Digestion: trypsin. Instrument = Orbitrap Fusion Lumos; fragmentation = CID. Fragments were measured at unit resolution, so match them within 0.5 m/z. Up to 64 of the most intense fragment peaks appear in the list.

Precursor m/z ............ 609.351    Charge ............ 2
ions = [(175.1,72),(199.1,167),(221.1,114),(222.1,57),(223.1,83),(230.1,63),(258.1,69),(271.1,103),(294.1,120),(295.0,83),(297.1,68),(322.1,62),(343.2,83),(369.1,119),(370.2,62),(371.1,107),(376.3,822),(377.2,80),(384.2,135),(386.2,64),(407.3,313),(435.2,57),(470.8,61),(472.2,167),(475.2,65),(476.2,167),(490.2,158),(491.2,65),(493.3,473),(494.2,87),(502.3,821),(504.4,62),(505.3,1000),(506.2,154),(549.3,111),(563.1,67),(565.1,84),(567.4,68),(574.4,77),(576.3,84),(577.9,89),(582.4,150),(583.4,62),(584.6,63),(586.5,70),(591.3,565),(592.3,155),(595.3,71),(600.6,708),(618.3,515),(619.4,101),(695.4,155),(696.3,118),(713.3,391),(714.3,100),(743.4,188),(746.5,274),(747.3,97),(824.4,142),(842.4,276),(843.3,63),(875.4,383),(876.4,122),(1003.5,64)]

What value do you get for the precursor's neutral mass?
A neutral mass of 1216.687 Da follows from (m/z − 1.00728) × 2.

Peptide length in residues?
It contains 8 residues.

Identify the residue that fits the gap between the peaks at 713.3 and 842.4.
That is a gap of 129.1, so it matches glutamate (E) (residue mass 129.0).

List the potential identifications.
{"TLQEQLEK[+229.1629]": "confident"}

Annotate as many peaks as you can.
y1 376.3, y2 505.3, y3 618.3, y4 746.5, y5 875.4, y6 1003.5, y6 2+ 502.3, b3 343.2, b4 472.2, b6 713.3, b7 842.4, b6-H2O 695.4, b7-H2O 824.4, parent-H2O 2+ 600.6, y1 isotope 377.2, y2 isotope 506.2, y3 isotope 619.4, b6 isotope 714.3, y4 isotope 747.3, b7 isotope 843.3, y5 isotope 876.4

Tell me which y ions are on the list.
y1, y2, y3, y4, y5 and y6.